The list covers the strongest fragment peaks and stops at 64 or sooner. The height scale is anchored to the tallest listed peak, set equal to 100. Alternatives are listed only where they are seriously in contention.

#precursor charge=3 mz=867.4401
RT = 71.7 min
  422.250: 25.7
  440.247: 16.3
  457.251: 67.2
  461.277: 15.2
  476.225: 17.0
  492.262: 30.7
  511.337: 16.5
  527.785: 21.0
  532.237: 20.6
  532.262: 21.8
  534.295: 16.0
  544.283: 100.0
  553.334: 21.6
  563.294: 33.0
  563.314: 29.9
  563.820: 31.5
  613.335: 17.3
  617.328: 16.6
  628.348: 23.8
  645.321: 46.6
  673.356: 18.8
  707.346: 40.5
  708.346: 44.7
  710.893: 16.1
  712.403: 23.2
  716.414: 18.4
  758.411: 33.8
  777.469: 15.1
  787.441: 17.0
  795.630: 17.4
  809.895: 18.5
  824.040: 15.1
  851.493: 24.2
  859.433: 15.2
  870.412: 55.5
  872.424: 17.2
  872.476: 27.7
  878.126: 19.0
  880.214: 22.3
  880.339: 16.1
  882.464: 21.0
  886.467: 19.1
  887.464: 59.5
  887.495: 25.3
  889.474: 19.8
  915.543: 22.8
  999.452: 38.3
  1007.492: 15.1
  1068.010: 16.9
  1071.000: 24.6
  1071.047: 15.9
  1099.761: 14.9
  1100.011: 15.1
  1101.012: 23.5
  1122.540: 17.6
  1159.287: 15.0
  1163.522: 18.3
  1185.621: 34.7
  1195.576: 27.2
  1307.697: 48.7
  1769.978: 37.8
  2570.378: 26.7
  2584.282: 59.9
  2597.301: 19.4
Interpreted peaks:
- y4, 457.251
- y5, 544.283
- y6, 707.346
- y7, 870.412
- y8, 999.452
- b5, 532.237
- b6, 645.321
- b7, 758.411
- b8, 886.467
- b13-H2O, 1307.697
- a6, 617.328
- PAAVT internal, 440.247
- PAAVTI internal, 553.334
Candidate: M[+15.9949]LN[+0.9840]VGLLQPAAVTIYEYYSPNAR
Probability correct: 85%
Cleavages seen: 9 of 22 | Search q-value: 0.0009 | Precursor neutral mass: 2599.298 Da

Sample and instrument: The sample: extract: PBS wash with protease inhibitors. Digestion: trypsin. Mass spectrometer: timsTOF Pro.